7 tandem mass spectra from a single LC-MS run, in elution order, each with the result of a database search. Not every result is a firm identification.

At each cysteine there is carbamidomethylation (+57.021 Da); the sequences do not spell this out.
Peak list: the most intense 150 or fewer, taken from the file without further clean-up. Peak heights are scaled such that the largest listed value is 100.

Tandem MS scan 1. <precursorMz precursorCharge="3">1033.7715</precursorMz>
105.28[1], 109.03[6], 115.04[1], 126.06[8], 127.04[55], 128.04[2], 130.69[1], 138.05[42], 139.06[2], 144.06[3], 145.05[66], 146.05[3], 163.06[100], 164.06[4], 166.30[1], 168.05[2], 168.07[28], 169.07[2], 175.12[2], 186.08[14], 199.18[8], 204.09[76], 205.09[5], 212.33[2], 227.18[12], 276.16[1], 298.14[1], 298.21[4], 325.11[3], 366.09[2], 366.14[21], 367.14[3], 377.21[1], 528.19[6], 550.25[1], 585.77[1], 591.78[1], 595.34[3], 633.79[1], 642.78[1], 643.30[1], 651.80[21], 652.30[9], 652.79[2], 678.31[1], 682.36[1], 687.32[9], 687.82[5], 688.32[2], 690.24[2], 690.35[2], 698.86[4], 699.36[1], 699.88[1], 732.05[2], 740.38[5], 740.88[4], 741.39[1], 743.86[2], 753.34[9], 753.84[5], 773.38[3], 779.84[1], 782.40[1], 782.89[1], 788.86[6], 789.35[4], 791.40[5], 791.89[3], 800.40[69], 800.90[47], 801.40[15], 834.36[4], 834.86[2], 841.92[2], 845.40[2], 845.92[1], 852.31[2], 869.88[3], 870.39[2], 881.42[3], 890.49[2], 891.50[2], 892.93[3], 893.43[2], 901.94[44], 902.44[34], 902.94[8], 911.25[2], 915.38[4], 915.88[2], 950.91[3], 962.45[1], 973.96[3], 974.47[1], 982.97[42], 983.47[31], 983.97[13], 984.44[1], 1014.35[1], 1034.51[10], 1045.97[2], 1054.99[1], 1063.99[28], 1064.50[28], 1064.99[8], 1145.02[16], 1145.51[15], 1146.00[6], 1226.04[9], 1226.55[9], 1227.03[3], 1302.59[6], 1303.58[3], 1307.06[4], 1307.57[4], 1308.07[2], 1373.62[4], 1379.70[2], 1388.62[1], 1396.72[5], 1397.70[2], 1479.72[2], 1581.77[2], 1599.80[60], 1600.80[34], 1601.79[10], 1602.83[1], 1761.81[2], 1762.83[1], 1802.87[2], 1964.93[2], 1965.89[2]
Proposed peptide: ILAPEASHSN[Glycan:HexNAc2Hex8]TTR
How sure: good, 90%
PTMs: an N-glycan of composition HexNAc2Hex8 on N10
Measured neutral mass: 3098.293 Da
Fragment ions:
ion	m/z
oxonium HexNAc	204.09
Y1²⁺	800.40
Y1	1599.80
Y1²⁺+i	800.90
Y2²⁺	901.94
oxonium HexNAc fragment	138.05
Y3²⁺	982.97
Y1+i	1600.80
Y2²⁺+i	902.44
Y3²⁺+i	983.47
Y4²⁺+i	1064.50
oxonium HexNAc-2H2O	168.07
Y4²⁺	1063.99
oxonium HexHexNAc	366.14
Y5²⁺	1145.02
Y1²⁺+2i	801.40
oxonium HexNAc-H2O	186.08
Y3²⁺+2i	983.97
b2	227.18
Y1+2i	1601.79
Y2²⁺+2i	902.94
a2	199.18
Y4²⁺+2i	1064.99
oxonium Hex2HexNAc	528.19
oxonium HexNAc+i	205.09
Y0	1396.72
b3	298.21
Y0²⁺	698.86
oxonium HexHexNAc+i	367.14
oxonium HexNAc fragment	144.06
b6	595.34
Y2	1802.87
oxonium HexNAc fragment+i	139.06
oxonium HexNAc-2H2O+i	169.07
Y3	1964.93
y1	175.12
int APE	298.14
y9-H2O	984.44
y11²⁺	585.77
y2	276.16
Y0²⁺+i	699.36
y10²⁺	550.25

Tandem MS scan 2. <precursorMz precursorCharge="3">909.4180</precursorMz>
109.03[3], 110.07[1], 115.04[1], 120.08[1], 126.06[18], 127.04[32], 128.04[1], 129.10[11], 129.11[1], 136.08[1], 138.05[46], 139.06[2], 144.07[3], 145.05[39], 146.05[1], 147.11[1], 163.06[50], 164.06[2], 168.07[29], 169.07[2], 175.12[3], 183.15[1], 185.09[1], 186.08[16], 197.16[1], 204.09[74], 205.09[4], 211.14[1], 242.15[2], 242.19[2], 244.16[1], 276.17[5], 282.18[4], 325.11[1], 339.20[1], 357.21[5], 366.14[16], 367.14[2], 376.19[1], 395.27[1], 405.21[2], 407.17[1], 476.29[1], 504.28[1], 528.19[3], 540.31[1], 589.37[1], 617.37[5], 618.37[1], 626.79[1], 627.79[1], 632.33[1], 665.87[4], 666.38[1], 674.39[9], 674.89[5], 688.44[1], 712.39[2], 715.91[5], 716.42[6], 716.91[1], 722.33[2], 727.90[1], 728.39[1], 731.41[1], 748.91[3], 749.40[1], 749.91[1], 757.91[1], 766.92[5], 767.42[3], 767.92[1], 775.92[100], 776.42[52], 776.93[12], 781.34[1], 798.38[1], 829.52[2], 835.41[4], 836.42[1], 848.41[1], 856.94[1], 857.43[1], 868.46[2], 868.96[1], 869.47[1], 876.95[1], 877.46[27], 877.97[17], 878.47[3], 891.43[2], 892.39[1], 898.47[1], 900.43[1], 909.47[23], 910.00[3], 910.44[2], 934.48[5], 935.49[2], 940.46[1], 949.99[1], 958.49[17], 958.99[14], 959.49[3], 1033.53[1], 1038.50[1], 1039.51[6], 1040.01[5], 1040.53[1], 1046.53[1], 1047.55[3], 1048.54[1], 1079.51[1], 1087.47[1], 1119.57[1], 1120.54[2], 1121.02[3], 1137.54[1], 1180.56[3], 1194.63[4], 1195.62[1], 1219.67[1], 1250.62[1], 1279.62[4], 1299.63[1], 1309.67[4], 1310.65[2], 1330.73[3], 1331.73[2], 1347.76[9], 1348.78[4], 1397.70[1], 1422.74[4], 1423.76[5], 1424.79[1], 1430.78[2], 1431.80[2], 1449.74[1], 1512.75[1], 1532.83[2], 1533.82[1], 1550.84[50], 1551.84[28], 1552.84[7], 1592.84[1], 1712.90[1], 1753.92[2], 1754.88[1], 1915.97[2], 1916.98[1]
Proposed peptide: KLDFIVLN[Glycan:HexNAc2Hex6]ETR
How sure: good, 90%
PTMs: an N-glycan of composition HexNAc2Hex6 on N8
Measured neutral mass: 2725.232 Da
Fragment ions:
ion	m/z
Y1²⁺	775.92
oxonium HexNAc	204.09
Y1²⁺+i	776.42
Y1	1550.84
oxonium HexNAc fragment	138.05
oxonium HexNAc-2H2O	168.07
Y1+i	1551.84
Y2²⁺	877.46
Y3²⁺	958.49
Y2²⁺+i	877.97
oxonium HexNAc-H2O	186.08
oxonium HexHexNAc	366.14
Y3²⁺+i	958.99
Y1²⁺+2i	776.93
Y0	1347.76
Y0²⁺	674.39
Y1+2i	1552.84
Y4²⁺	1039.51
b5	617.37
Y0²⁺+i	674.89
b3	357.21
Y4²⁺+i	1040.01
y2	276.17
oxonium HexNAc+i	205.09
Y0+i	1348.78
Y3²⁺+2i	959.49
oxonium Hex2HexNAc	528.19
oxonium HexNAc fragment	144.07
Y2²⁺+2i	878.47
y1	175.12
Y2	1753.92
Y3	1915.97
b2	242.19
b7	829.52
oxonium HexNAc fragment+i	139.06
Y5²⁺	1120.54
y3	405.21
oxonium HexHexNAc+i	367.14
oxonium HexNAc-2H2O+i	169.07
Y3+i	1916.98
b4	504.28
int LDF	376.19
imm(F)	120.08
a5	589.37
b3-H2O	339.20
a4	476.29
imm(R)	129.11
b5+i	618.37

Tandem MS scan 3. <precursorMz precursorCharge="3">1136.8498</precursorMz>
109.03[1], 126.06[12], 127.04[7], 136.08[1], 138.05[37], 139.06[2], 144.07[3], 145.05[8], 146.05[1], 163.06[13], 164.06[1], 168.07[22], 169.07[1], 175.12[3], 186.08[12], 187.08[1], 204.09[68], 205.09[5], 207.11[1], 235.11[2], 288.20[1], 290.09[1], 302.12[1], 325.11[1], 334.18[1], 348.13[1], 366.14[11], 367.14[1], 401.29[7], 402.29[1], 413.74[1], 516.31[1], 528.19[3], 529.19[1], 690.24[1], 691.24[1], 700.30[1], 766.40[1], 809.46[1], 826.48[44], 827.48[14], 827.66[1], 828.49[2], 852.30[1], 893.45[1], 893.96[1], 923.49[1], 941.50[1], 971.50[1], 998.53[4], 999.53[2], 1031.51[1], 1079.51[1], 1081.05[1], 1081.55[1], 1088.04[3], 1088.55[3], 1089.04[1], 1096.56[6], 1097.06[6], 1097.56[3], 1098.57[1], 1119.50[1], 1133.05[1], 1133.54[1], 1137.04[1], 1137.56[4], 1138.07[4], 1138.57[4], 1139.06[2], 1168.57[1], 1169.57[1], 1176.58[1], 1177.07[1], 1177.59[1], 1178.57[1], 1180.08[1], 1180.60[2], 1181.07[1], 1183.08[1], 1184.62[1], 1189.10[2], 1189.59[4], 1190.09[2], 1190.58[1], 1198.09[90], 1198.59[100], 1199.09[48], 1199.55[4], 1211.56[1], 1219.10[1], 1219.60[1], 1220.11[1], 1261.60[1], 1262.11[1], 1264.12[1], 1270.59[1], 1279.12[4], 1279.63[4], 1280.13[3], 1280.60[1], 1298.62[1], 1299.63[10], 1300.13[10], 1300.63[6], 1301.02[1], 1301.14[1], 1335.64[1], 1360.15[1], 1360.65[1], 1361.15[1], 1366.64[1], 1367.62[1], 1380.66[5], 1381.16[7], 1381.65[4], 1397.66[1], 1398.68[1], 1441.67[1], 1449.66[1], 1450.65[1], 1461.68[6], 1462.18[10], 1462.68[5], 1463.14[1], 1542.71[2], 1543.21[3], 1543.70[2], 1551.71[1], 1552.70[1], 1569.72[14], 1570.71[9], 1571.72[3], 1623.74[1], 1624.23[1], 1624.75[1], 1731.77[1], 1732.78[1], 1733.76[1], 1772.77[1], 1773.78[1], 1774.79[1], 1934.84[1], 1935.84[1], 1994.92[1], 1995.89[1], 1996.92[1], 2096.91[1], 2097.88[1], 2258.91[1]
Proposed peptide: AYVFERN[Glycan:HexNAc2Hex5]QSVGDPNVDLIR
How sure: good, 90%
PTMs: an N-glycan of composition HexNAc2Hex5 on N7
Measured neutral mass: 3407.528 Da
Fragment ions:
ion	m/z
Y1²⁺+i	1198.59
Y1²⁺	1198.09
oxonium HexNAc	204.09
Y1²⁺+2i	1199.09
y7	826.48
oxonium HexNAc fragment	138.05
oxonium HexNAc-2H2O	168.07
y7+i	827.48
oxonium HexNAc-H2O	186.08
oxonium HexHexNAc	366.14
Y2²⁺+i	1300.13
Y4²⁺+i	1462.18
Y2²⁺	1299.63
y3	401.29
Y3²⁺+i	1381.16
Y4²⁺	1461.68
Y0²⁺	1096.56
Y0²⁺+i	1097.06
Y2²⁺+2i	1300.63
Y4²⁺+2i	1462.68
Y3²⁺	1380.66
oxonium HexNAc+i	205.09
y9	998.53
Y3²⁺+2i	1381.65
Y0²⁺+2i	1097.56
oxonium HexNAc fragment	144.07
oxonium Hex2HexNAc	528.19
Y5²⁺+i	1543.21
y1	175.12
Y5²⁺+2i	1543.70
b2	235.11
Y5²⁺	1542.71
y7+2i	828.49
oxonium HexNAc fragment+i	139.06
y9+i	999.53
y7²⁺	413.74
oxonium HexNAc-2H2O+i	169.07
oxonium HexHexNAc+i	367.14
y3+i	402.29
a2	207.11
oxonium HexNAc-H2O+i	187.08
Y2²⁺+3i	1301.14
oxonium Hex2HexNAc+i	529.19

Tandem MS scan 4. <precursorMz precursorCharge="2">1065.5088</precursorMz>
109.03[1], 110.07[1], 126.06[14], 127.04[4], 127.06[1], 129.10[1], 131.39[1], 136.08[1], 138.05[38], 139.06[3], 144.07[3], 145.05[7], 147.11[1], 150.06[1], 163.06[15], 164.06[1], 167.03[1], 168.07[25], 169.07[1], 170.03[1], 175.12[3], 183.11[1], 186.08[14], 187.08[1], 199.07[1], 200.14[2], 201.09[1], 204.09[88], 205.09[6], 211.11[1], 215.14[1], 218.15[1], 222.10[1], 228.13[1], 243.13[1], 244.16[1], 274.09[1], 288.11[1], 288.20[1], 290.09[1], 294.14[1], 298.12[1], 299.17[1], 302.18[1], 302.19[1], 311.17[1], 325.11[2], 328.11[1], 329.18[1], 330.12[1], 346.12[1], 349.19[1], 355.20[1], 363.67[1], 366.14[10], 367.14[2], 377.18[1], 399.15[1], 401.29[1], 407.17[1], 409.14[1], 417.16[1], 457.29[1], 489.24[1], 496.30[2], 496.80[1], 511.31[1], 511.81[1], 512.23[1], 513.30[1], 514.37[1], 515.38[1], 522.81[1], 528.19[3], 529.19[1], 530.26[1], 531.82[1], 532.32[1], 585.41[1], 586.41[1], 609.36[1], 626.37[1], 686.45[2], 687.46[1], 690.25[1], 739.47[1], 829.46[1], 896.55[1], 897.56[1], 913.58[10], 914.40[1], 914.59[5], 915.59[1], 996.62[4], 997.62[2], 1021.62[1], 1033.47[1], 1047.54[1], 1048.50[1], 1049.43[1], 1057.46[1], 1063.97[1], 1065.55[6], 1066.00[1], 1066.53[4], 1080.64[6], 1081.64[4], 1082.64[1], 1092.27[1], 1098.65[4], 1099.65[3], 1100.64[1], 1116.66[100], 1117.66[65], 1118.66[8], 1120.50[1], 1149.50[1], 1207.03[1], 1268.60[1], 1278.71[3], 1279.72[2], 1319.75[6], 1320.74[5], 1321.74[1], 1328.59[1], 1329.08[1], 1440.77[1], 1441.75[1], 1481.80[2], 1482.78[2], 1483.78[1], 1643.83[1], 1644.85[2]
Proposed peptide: N[Glycan:HexNAc2Hex5]LTALLIR
How sure: good, 90%
PTMs: an N-glycan of composition HexNAc2Hex5 on N1
Measured neutral mass: 2129.003 Da
Fragment ions:
ion	m/z
Y1	1116.66
oxonium HexNAc	204.09
Y1+i	1117.66
oxonium HexNAc fragment	138.05
oxonium HexNAc-2H2O	168.07
oxonium HexNAc-H2O	186.08
Y0	913.58
oxonium HexHexNAc	366.14
Y1+2i	1118.66
Y2	1319.75
oxonium HexNAc+i	205.09
Y2+i	1320.74
Y0+i	914.59
oxonium Hex2HexNAc	528.19
y1	175.12
oxonium HexNAc fragment	144.07
oxonium HexNAc fragment+i	139.06
y6	686.45
Y3	1481.80
a2	200.14
oxonium HexHexNAc+i	367.14
y3	401.29
Y4	1643.83
b3-H2O	311.17
oxonium HexNAc-2H2O+i	169.07
y5	585.41
Y2+2i	1321.74
oxonium HexNAc-H2O+i	187.08
y6+i	687.46
Y0+2i	915.59
oxonium Hex2HexNAc+i	529.19
int LT	215.14
y5+i	586.41

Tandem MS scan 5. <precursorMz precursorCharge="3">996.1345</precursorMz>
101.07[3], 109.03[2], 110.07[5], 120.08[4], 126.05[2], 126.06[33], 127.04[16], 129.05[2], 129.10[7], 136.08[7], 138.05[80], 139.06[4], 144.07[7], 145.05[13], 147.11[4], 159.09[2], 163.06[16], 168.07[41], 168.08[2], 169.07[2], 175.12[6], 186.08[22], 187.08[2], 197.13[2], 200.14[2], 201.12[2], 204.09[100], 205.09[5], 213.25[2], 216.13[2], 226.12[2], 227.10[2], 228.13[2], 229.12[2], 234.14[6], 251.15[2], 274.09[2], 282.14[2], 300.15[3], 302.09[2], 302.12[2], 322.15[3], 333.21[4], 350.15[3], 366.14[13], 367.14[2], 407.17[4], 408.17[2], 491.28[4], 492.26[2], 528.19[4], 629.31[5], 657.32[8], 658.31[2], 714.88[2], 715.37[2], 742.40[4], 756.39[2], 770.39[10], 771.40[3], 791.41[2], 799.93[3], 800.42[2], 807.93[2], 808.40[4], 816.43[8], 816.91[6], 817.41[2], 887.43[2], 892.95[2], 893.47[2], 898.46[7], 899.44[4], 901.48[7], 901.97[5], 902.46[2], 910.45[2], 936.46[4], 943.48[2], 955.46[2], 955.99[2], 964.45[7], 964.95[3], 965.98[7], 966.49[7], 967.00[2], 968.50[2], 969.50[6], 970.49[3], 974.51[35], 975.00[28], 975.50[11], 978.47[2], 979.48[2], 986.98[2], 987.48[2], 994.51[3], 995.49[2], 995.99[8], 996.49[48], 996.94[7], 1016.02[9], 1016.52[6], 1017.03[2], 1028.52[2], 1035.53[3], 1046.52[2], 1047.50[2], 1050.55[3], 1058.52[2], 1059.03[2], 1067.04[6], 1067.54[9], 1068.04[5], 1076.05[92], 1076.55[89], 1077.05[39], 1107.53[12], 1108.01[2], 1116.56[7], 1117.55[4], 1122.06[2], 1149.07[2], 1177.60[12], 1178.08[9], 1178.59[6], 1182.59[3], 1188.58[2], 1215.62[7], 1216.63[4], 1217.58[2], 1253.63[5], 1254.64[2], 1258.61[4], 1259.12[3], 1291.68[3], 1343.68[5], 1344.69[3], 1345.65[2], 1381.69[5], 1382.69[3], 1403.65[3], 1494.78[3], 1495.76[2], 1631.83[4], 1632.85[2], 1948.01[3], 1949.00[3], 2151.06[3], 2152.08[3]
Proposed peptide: YWGIHLQAFVQN[Glycan:HexNAc2Hex3Fuc1]GTVSK
How sure: good, 90%
PTMs: an N-glycan of composition HexNAc2Hex3Fuc1 on N12
Measured neutral mass: 2985.382 Da
Fragment ions:
ion	m/z
oxonium HexNAc	204.09
Y1²⁺	1076.05
Y1²⁺+i	1076.55
oxonium HexNAc fragment	138.05
oxonium HexNAc-2H2O	168.07
Y1²⁺+2i	1077.05
Y0²⁺	974.51
Y0²⁺+i	975.00
oxonium HexNAc-H2O	186.08
oxonium HexHexNAc	366.14
Y2²⁺	1177.60
Y0²⁺+2i	975.50
b6	770.39
b5	657.32
b9	1116.56
b7	898.46
y1-H2O	129.10
b10	1215.62
imm(Y)	136.08
oxonium HexNAc fragment	144.07
b8	969.50
y2	234.14
a5	629.31
oxonium HexNAc+i	205.09
imm(H)	110.07
b11	1343.68
b3	407.17
b10+i	1216.63
oxonium HexNAc fragment+i	139.06
imm(F)	120.08
a6	742.40
Y3²⁺	1258.61
y3	333.21
b14²⁺	808.40
y5	491.28
y1	147.11
oxonium Hex2HexNAc	528.19
Y0	1948.01
b2	350.15
b11+i	1344.69
Y3²⁺+i	1259.12
b6+i	771.40
imm(Q)	101.07
y15²⁺	799.93
a2	322.15
y12	1291.68
Y1	2151.06
y10	1050.55
y13²⁺	714.88
int TV	201.12
y15-NH3²⁺	791.41
y15²⁺+i	800.42
Y1+Fuc²⁺	1149.07
b5+i	658.31
int VQ	228.13
imm(W)	159.09
oxonium HexNAc-2H2O+i	169.07
oxonium HexNAc-H2O+i	187.08
int VQ-CO	200.14
int IH	251.15
y2-H2O	216.13
oxonium HexHexNAc+i	367.14
b3+i	408.17

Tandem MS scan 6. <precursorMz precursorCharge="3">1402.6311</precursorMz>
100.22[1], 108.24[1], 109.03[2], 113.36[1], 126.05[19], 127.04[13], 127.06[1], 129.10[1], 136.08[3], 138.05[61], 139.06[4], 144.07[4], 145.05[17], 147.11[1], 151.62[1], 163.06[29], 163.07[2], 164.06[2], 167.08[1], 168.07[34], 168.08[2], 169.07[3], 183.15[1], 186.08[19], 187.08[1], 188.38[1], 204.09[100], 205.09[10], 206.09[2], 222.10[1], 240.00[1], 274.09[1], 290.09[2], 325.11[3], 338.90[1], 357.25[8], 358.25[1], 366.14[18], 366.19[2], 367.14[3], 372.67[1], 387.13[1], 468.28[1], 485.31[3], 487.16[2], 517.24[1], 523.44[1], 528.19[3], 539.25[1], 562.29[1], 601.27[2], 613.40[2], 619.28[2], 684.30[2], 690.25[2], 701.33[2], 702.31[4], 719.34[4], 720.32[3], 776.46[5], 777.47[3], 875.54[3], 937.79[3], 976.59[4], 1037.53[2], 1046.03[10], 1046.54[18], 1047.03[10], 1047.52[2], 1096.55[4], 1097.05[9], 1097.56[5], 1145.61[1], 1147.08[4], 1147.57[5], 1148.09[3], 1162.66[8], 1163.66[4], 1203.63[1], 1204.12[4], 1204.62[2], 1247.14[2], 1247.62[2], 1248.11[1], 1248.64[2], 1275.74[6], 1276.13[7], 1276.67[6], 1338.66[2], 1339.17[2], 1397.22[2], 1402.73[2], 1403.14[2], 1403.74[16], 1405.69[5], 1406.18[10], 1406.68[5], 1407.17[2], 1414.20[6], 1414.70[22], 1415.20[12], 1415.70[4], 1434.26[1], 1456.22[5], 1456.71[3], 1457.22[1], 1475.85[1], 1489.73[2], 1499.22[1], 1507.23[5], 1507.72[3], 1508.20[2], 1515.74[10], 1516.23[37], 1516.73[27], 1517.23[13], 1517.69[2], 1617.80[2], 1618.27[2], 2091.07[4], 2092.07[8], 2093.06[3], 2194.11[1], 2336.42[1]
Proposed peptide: YN[Glycan:HexNAc2Hex6]GSLTTPNCDETVIWTVYKQPIK
How sure: good, 90%
PTMs: an N-glycan of composition HexNAc2Hex6 on N2
Measured neutral mass: 4204.871 Da
Fragment ions:
ion	m/z
oxonium HexNAc	204.09
oxonium HexNAc fragment	138.05
oxonium HexNAc-2H2O	168.07
oxonium HexNAc-H2O	186.08
y17²⁺+i	1046.54
oxonium HexHexNAc	366.14
Y1²⁺	1515.74
y17²⁺	1046.03
y17²⁺+2i	1047.03
oxonium HexNAc+i	205.09
y18²⁺+i	1097.05
y17+i	2092.07
y3	357.25
y9	1162.66
Y0²⁺	1414.20
y10	1275.74
y19²⁺+i	1147.57
y6	776.46
y17	2091.07
y19²⁺	1147.08
y8	976.59
y18²⁺	1096.55
oxonium HexNAc fragment	144.07
oxonium HexNAc fragment+i	139.06
y9+i	1163.66
b7-H2O	719.34
oxonium Hex2HexNAc	528.19
oxonium HexHexNAc+i	367.14
b7-NH3	720.32
oxonium HexNAc-2H2O+i	169.07
y17+2i	2093.06
y6+i	777.47
imm(Y)	136.08
y4	485.31
y7	875.54
int PNCD	487.16
y17-NH3²⁺	1037.53
y5	613.40
b6-NH3	619.28
y21²⁺	1247.14
oxonium HexNAc-H2O+i	187.08
y12	1475.85
y20²⁺	1203.63
y3+i	358.25
y4-NH3	468.28
b5-H2O	517.24
y1	147.11
y1-H2O	129.10

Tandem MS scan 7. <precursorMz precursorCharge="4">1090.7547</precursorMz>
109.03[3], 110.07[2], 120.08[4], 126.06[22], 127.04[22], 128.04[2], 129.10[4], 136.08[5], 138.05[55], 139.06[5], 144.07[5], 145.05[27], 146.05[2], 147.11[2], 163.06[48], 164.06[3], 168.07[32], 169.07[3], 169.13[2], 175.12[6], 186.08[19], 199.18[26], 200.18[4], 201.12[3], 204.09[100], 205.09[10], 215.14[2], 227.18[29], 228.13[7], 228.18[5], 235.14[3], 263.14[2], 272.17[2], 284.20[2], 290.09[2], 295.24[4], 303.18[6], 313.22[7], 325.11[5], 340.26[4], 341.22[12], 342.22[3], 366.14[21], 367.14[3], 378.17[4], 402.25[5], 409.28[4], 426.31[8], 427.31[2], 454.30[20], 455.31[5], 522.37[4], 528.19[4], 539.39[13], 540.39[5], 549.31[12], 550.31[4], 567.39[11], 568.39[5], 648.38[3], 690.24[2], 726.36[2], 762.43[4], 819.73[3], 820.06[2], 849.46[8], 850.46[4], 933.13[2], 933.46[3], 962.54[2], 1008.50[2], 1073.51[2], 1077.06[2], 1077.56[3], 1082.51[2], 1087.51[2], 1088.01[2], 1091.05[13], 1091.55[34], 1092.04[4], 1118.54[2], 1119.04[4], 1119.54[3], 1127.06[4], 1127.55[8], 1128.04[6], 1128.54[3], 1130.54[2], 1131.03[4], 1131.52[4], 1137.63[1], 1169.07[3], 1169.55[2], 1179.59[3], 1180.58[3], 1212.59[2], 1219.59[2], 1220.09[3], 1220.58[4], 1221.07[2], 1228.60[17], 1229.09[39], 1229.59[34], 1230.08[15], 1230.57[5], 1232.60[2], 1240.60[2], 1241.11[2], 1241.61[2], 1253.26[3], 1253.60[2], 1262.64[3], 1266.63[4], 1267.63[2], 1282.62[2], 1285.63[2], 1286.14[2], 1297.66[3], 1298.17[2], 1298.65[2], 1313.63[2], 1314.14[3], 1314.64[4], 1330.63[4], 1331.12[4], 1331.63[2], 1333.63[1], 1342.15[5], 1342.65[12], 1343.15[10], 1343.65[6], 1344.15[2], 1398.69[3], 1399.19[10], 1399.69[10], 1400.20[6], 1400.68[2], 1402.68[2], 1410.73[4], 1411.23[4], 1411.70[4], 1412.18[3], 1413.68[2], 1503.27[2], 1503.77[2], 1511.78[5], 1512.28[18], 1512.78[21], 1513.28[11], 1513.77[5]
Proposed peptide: unknown
Measured neutral mass: 4358.990 Da

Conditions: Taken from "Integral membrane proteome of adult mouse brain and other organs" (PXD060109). Organism of origin: Mus musculus. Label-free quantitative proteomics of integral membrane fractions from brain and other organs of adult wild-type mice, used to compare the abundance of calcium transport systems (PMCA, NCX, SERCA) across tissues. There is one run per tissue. Recorded for this sample: genotype: wild type; material: lung; extract: integral membrane fraction (carbonate-extracted); time: adult. The peptides come from proteins digested with trypsin.